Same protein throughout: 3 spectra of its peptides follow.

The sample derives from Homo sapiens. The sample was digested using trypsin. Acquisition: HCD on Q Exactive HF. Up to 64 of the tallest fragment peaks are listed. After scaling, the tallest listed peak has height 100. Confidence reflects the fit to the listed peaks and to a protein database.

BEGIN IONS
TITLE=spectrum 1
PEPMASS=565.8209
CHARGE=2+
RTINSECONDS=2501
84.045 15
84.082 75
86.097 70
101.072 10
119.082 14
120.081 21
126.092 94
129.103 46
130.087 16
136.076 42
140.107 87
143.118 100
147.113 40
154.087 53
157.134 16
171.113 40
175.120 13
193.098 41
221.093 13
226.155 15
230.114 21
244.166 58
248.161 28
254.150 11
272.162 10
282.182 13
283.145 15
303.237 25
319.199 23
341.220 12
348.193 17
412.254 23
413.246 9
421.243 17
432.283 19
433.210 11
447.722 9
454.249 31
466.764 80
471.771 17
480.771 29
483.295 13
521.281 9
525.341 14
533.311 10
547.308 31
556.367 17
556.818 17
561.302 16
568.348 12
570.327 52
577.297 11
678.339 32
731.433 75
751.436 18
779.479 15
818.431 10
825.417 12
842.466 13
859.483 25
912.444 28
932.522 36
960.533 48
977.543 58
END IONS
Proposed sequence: GLTQK(prop)DLATK - 0.90
Annotation: 143.118 a2 | 84.082 imm K-NH3 | 731.433 y6 | 86.097 imm L/I | 244.166 a3 | 960.533 y8 | 129.103 y1-H2O | 171.113 b2 | 147.113 y1 | 547.308 y5 | 480.771 y8++ | 248.161 y2 | 859.483 y7 | 319.199 y3 | 432.283 y4 | 471.771 y8-H2O++ | 556.818 precursor-H2O++ | 421.243 y7-H2O++ | 130.087 y1-NH3 | 84.045 imm Q-NH3 | 842.466 y7-NH3 | 254.150 b3-H2O | 101.072 imm Q | 272.162 b3

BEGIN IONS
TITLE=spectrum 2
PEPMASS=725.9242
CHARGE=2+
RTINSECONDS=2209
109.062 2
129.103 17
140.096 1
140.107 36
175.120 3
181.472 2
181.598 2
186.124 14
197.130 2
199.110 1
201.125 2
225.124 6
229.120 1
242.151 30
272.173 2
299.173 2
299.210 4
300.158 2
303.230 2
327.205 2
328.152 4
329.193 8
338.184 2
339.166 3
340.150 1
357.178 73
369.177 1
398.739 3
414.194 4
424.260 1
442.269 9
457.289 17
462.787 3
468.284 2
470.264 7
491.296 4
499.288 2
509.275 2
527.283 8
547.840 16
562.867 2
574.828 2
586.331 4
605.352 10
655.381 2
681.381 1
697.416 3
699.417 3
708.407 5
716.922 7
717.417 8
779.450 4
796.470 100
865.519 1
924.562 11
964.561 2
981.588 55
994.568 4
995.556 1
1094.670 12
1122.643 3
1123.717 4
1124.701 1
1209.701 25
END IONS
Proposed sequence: GK(prop)DIGKPIEKGPR - 0.90
Annotation: 796.470 y7 | 357.178 b3 | 981.588 y9 | 242.151 b2 | 1209.701 y11 | 457.289 y4 | 547.840 y10++ | 186.124 internal GK | 1094.670 y10 | 924.562 y8 | 605.352 y11++ | 442.269 a4 | 717.417 precursor-NH3++ | 527.283 b5 | 329.193 y3 | 470.264 b4 | 716.922 precursor-H2O++ | 225.124 b2-NH3 | 586.331 y5 | 779.450 y7-NH3 | 491.296 y9++ | 299.210 internal IGK | 994.568 b9 | 697.416 y12++ | 398.739 y7++ | 339.166 b3-H2O | 175.120 y1 | 462.787 y8++ | 1122.643 b10 | 699.417 y6 | 272.173 y2 | 655.381 b6 | 964.561 y9-NH3 | 468.284 internal KPIE | 300.158 internal K(prop)D | 509.275 b5-H2O | 201.125 internal DI-CO | 499.288 a5 | 340.150 b3-NH3 | 424.260 b8-H2O++ | 865.519 b8 | 229.120 internal DI

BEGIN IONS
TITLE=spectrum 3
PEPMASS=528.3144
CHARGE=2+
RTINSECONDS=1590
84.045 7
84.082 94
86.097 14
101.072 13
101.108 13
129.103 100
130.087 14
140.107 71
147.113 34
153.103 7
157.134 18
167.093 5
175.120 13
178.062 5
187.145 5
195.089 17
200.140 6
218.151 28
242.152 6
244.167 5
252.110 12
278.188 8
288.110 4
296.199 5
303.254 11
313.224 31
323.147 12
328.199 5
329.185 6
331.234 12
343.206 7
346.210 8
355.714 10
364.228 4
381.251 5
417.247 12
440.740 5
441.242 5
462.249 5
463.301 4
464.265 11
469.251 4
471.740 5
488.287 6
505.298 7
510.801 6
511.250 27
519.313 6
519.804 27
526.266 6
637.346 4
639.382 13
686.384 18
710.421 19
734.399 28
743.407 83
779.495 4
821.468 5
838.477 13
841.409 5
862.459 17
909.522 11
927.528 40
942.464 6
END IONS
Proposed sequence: KK(prop)GPTAAQAK - 0.90
Annotation: 129.103 y1-H2O | 84.082 imm K-NH3 | 743.407 y8 | 927.528 y9 | 147.113 y1 | 313.224 b2 | 218.151 y2 | 519.804 precursor-NH3++ | 710.421 b7 | 686.384 y7 | 130.087 y1-NH3 | 838.477 b8 | 101.108 a1 | 101.072 imm Q | 639.382 b6 | 417.247 y4 | 909.522 b9 | 464.265 y9++ | 355.714 b7++ | 346.210 y3 | 84.045 imm Q-NH3 | 519.313 precursor-H2O++ | 242.152 internal K(prop)G | 200.140 y2-H2O | 329.185 y3-NH3 | 488.287 y5 | 328.199 y3-H2O | 296.199 b2-NH3

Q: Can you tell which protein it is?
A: Endothelial differentiation-related factor 1 (EDF1, O60869).

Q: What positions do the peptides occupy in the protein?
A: KKGPTAAQAK (14-23), GLTQKDLATK (89-98), GKDIGKPIEKGPR (134-146).

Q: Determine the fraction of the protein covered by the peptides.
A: The covered part amounts to 33 of 148 residues (22%).